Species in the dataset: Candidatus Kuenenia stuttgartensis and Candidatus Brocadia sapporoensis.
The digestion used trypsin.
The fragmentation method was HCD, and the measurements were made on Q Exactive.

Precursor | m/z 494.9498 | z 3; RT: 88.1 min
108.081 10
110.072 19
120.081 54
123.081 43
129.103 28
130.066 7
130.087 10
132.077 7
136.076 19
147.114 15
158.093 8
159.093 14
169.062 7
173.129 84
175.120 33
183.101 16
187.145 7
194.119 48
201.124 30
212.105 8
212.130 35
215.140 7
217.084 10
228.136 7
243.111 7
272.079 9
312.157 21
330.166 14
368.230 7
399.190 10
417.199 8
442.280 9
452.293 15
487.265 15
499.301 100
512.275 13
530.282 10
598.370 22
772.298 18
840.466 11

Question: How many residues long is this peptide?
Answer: 14 residues.

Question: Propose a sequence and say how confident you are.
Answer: SLDTLINQVGGPLR
Certainty: 99%
Alternatives: none

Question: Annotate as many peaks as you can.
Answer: 158.093 is y1-17, 173.129 is a2, 175.120 is y1, 187.145 is internal TL-28, 201.124 is b2, 212.105 is internal GGP, 215.140 is internal TL, 217.084 is internal DT, 228.136 is internal IN, 243.111 is internal NQ, 312.157 is internal LDT-18, 330.166 is internal LDT, 368.230 is y3-17, 399.190 is b4-18, 417.199 is b4, 442.280 is y4, 499.301 is y5, 512.275 is b5-18, 530.282 is b5, 598.370 is y6, 840.466 is y8

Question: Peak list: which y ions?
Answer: y1, y4, y5, y6 and y8.

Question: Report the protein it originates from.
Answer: DNA-directed RNA polymerase subunit omega (rpoZ, Q1Q2T3, Kuenenia stuttgartiensis), residues 5 to 18.